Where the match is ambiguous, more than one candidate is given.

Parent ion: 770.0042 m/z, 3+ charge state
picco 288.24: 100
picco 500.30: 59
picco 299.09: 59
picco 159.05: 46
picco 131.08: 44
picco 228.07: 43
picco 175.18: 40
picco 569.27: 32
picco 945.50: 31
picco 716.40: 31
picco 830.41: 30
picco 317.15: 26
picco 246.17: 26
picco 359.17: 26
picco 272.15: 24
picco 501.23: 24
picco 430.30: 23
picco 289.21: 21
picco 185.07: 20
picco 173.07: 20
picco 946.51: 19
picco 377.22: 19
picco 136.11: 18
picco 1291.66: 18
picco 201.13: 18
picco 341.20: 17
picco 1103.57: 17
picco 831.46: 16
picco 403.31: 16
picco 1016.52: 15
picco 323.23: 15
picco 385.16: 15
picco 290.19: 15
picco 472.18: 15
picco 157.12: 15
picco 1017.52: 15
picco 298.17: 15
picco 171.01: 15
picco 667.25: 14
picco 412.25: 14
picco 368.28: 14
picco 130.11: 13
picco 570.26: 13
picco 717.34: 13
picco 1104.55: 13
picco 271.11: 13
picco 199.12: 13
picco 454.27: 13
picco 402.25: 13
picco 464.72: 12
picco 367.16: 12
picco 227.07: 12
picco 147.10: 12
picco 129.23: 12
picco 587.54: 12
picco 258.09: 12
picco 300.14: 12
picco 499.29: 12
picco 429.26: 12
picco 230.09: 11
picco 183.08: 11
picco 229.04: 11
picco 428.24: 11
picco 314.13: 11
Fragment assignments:
- y1, 175.18
- y2, 288.24
- y3, 403.31
- y4, 500.30
- y5, 667.25
- y7^2+, 464.72
- b2, 159.05
- b3, 246.17
- b4, 317.15
- b5, 430.30
- y1-H2O, 157.12
- y5-H3PO4, 569.27
- y6-H3PO4, 716.40
- y7-H3PO4, 830.41
- y8-H3PO4, 945.50
- y9-H3PO4, 1016.52
- y10-H3PO4, 1103.57
- y12-H3PO4, 1291.66
- b3-H2O, 228.07
- b4-H2O, 299.09
- b5-H2O, 412.25
- b6-H2O, 499.29
- a2, 131.08
- a5, 402.25
- y4 isotope, 501.23
- y5-H3PO4 isotope, 570.26
- y6-H3PO4 isotope, 717.34
- y7-H3PO4 isotope, 831.46
- y8-H3PO4 isotope, 946.51
- y10-H3PO4 isotope, 1104.55
Possible peptides:
1. SASAISSDSISTSADNFS(ph)PDLR - very strong
Modifications: phosphorylation on S18 | Mass error: +0.2 ppm | Share of listed intensity explained: 62% | Source protein: Phosphatidylinositol-3,5-bisphosphate 3-phosphatase MTMR2 (Mtmr2, Q9Z2D1) | Protein's organism: Mus musculus

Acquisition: In terms of species, the sample is from Mus musculus. Analysis was carried out on Orbitrap Fusion Lumos. The fragment scans are low resolution (about ±0.5 m/z).